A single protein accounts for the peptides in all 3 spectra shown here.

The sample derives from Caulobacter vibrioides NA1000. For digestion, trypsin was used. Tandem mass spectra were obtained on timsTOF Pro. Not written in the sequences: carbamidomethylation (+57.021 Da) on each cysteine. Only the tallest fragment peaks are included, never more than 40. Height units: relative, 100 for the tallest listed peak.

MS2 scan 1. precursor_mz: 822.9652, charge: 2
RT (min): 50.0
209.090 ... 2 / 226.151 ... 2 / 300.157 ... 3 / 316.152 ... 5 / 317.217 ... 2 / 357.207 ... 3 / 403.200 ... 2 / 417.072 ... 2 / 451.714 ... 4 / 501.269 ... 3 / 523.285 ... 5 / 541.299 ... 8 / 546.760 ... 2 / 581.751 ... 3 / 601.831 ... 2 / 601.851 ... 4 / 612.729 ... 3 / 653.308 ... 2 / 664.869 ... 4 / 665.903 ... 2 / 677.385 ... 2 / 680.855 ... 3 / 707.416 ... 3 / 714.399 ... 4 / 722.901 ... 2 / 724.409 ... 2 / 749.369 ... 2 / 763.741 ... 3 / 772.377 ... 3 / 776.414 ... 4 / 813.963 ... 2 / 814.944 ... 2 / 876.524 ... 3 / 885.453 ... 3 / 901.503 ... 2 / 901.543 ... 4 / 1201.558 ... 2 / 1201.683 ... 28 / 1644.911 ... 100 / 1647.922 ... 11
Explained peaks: y3 317.217 | y8 876.524 | y11 1201.683 | y13++ 722.901 | b3 316.152 | b5 541.299 | b12++ 664.869 | b13++ 714.399 | b5-H2O 523.285 | prec-H2O++ 813.963 | internal EGI 300.157
Possible peptides:
1. SLDKPVEGIFELVAK [confident, 99%]

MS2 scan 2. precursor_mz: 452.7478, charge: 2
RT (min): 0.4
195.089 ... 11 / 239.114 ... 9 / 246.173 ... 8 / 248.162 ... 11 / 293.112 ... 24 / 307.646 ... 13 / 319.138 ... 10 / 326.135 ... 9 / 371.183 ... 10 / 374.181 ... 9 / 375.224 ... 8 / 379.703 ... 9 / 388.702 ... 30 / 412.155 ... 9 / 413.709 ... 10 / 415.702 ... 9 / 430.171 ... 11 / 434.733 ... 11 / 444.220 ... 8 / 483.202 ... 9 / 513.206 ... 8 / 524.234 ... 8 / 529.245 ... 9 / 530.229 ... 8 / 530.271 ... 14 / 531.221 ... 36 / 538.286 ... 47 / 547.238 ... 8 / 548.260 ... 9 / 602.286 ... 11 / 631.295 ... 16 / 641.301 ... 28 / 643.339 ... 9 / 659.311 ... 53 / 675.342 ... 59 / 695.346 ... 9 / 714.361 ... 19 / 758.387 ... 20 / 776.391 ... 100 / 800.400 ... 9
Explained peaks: y3 375.224 | y4 538.286 | y5 675.342 | y6 776.391 | y6++ 388.702 | b4 530.271 | b5 659.311 | b6 758.387 | b5-H2O 641.301 | b6-NH3++ 371.183 | internal TH 239.114 | internal YE 293.112 | internal HYE 430.171 | internal THYE 531.221
Possible peptides:
1. KTHYEVK [confident, 99%]

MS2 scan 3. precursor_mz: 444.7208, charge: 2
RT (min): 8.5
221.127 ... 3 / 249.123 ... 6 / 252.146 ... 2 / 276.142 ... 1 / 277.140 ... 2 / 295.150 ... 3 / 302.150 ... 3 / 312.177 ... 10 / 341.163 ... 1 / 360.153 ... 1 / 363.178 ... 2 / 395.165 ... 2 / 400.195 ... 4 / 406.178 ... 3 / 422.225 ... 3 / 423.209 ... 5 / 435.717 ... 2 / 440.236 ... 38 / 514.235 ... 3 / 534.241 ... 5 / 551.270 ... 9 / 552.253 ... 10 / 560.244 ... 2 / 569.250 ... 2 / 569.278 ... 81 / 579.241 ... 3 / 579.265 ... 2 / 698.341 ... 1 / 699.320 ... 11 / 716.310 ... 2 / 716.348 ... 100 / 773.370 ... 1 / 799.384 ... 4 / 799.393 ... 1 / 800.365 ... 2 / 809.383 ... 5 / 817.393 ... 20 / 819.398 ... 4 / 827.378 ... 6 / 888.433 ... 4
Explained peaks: y2 312.177 | y3 440.236 | y4 569.278 | y5 716.348 | y6 817.393 | y2-NH3 295.150 | y3-H2O 422.225 | y3-NH3 423.209 | y4-H2O 551.270 | y4-NH3 552.253 | y5-H2O 698.341 | y5-NH3 699.320 | y6-H2O 799.384 | y6-NH3 800.365 | y6-H2O++ 400.195 | b3-H2O 302.150 | prec-H2O++ 435.717 | prec 888.433 | internal TF-CO 221.127 | internal TF 249.123 | internal EQH 395.165
Possible peptides:
1. ATFEQHR [confident, 99%]

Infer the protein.
Cytochrome bd-type quinol oxidase, subunit 1 cydA (cydA, A0A0H3C6B6).

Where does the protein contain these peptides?
KTHYEVK (282-288), SLDKPVEGIFELVAK (300-314), ATFEQHR (343-349).

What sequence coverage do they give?
6% of the protein: 29 of 520 residues.